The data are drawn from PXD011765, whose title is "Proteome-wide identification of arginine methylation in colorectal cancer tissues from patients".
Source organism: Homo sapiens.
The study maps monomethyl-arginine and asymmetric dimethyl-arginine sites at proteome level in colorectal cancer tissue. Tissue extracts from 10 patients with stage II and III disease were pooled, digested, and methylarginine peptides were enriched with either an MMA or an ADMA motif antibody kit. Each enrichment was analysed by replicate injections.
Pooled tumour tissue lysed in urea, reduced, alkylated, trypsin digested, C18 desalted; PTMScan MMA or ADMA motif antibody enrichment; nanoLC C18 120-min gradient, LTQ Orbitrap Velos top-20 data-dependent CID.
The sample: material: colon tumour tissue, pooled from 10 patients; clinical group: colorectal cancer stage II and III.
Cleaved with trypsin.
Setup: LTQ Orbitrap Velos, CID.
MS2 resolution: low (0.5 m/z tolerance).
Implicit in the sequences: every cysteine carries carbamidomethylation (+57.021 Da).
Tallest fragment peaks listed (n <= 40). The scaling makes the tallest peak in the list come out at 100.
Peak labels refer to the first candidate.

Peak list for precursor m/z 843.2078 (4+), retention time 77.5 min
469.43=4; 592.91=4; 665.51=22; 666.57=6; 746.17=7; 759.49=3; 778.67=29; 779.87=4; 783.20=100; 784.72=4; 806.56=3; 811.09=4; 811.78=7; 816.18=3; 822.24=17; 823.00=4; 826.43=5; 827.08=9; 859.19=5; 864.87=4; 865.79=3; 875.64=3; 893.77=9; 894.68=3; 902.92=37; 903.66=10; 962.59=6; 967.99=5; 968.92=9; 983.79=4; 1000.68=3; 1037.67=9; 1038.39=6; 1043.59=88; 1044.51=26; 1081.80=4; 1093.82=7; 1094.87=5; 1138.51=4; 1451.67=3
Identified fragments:
* 592.91 = y10^2+
* 665.51 = y6
* 666.57 = y6 M+1
* 778.67 = y7
* 806.56 = y14^2+
* 811.78 = b14^2+
* 826.43 = b7
* 893.77 = y8
* 894.68 = y8 M+1
* 902.92 = b23^3+
* 1043.59 = y27^3+
* 1093.82 = b19^2+
* 1138.51 = y19^2+
Candidates, best first:
- [Acetyl]-SIPETQKGVIFYESHGKLEYKDIPVPKPK (0.85)
- something else (0.15)
Formula: C157H245N37O45; Calculated mass: 3368.8020 Da; Error: +0.0 ppm; Explained intensity: 46%; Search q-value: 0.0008; Precursor neutral mass: 3368.802 Da; Residues whose order the peaks leave open: S1-I2, P3-K7, G8-I10, F11-S14, G16-E19, Y20-K21, P24-K29